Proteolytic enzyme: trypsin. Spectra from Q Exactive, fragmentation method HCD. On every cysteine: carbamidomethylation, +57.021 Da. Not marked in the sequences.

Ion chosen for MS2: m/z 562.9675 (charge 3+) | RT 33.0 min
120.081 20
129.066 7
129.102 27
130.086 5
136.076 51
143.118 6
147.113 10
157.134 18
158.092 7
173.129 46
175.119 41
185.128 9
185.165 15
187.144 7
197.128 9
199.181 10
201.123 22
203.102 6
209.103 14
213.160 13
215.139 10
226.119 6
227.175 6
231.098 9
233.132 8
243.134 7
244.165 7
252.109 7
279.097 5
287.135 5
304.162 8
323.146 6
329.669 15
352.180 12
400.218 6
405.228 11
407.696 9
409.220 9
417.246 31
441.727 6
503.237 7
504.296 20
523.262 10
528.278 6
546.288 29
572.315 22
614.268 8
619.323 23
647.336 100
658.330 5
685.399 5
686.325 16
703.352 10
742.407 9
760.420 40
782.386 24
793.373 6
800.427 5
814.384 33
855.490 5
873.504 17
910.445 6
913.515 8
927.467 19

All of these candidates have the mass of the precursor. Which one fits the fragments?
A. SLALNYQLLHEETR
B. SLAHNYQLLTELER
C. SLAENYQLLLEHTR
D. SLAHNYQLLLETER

Final answer: B, SLAHNYQLLTELER.

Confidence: 99%
What each peak is:
136.076: imm. Y
157.134: internal-LA-CO
158.092: y1-NH3
173.129: a2
175.119: y1
185.128: internal-LA
187.144: internal-LT-CO
197.128: internal-LT-H2O
199.181: internal-LL-CO
201.123: b2
203.102: internal-TE-CO
209.103: internal-AH
215.139: internal-LT
227.175: internal-LL
231.098: internal-TE
243.134: internal-EL
244.165: a3
252.109: internal-HN
287.135: y2-NH3
304.162: y2
323.146: internal-AHN
400.218: y3-NH3
407.696: b7++
409.220: b4
417.246: y3
523.262: b5
528.278: y4-H2O
546.288: y4
647.336: y5
658.330: a6
686.325: b6
742.407: y6-H2O
760.420: y6
800.427: y13++
814.384: b7
855.490: y7-H2O
873.504: y7
910.445: b8-NH3
927.467: b8